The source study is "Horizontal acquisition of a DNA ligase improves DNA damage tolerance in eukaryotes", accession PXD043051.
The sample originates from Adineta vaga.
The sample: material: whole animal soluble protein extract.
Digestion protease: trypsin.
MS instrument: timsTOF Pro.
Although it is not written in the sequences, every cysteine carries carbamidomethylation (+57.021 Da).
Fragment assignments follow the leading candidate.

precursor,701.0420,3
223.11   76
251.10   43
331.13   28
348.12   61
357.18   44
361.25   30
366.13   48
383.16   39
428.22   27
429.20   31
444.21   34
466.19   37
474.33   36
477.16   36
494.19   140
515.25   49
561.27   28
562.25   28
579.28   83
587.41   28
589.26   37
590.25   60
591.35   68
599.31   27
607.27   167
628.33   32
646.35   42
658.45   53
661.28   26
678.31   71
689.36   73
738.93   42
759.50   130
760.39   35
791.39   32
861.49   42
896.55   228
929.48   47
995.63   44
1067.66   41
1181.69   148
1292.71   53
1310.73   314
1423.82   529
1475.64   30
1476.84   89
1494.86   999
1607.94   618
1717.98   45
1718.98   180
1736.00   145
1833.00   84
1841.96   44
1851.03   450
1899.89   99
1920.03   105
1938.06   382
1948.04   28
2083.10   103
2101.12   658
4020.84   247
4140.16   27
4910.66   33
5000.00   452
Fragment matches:
223.11 → a2
251.10 → b2
331.13 → internal-SDQ
348.12 → b3-H2O
357.18 → internal-DQL
366.13 → b3
428.22 → internal-DQLA
429.20 → internal-ALED
444.21 → internal-SDQL
466.19 → a4
474.33 → y4
477.16 → b4-NH3
494.19 → b4
579.28 → a5
587.41 → y5
589.26 → b5-H2O
590.25 → b5-NH3
591.35 → y11(2+)
607.27 → b5
658.45 → y6
661.28 → b6-NH3
678.31 → b6
738.93 → y14-H2O(2+)
759.50 → y7
791.39 → b7
896.55 → y8
995.63 → y9
1181.69 → y11
1292.71 → y12-H2O
1310.73 → y12
1423.82 → y13
1476.84 → y14-H2O
1494.86 → y14
1607.94 → y15
1717.98 → y16-H2O
1718.98 → y16-NH3
1736.00 → y16
1833.00 → y17-H2O
1851.03 → y17
1920.03 → y18-H2O
1938.06 → y18
2101.12 → precursor
What it could be:
#1 YSDQLALEDAVHTAILTLK, probability 0.99
Modifications: none | Theoretical neutral mass: 2100.1103 Da | Share of listed intensity explained: 81% | Observed mass: 2100.104 Da | Order not fixed by the main ion series: D9-A10, L16-K19